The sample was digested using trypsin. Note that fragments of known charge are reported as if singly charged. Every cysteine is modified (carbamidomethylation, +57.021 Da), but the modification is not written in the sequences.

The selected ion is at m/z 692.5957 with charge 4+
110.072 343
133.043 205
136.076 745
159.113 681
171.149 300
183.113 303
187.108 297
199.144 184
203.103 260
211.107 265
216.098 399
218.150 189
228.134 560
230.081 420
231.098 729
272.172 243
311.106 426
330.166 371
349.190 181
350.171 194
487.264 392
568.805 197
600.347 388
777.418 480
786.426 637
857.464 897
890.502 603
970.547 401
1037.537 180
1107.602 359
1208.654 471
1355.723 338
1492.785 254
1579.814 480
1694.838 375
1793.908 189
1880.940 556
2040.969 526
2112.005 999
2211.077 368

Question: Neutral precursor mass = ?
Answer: The expression (m/z − 1.00728) × 4 evaluates to 2766.354 Da.

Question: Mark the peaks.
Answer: 272.172 (y(2)) | 487.264 (y(4)) | 600.347 (y(5)) | 786.426 (y(6)) | 857.464 (y(7)) | 970.547 (y(8)) | 1107.602 (y(9)) | 1208.654 (y(10)) | 1355.723 (y(11)) | 1492.785 (y(12)) | 1579.814 (y(13)) | 1694.838 (y(14)) | 1793.908 (y(15)) | 1880.940 (y(16)) | 2040.969 (y(17)) | 2112.005 (y(18)) | 2211.077 (y(19)) | 228.134 (b(2)) | 211.107 (b(2)-NH3) | 159.113 (int. SV-CO) | 171.149 (int. VV-CO) | 187.108 (int. SV) | 199.144 (int. VV) | 203.103 (int. TE-CO) | 216.098 (int. NT) | 231.098 (int. TE) | 330.166 (int. TEV) | 110.072 (imm H) | 133.043 (imm C(cam))

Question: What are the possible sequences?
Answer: INTEVVACSVDSHFTHLAWINTPR
Chance of being right: 99%
Close rivals: none found

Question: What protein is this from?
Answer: thioredoxin-dependent peroxiredoxin (LOC118268238, A0A2H1W9G5, Spodoptera frugiperda), residues 115 to 138.

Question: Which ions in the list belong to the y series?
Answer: y2, y4, y5, y6, y7, y8, y9, y10, y11, y12, y13, y14, y15, y16, y17, y18 and y19.

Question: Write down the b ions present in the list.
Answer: b2.

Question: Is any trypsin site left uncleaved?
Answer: The peptide contains none.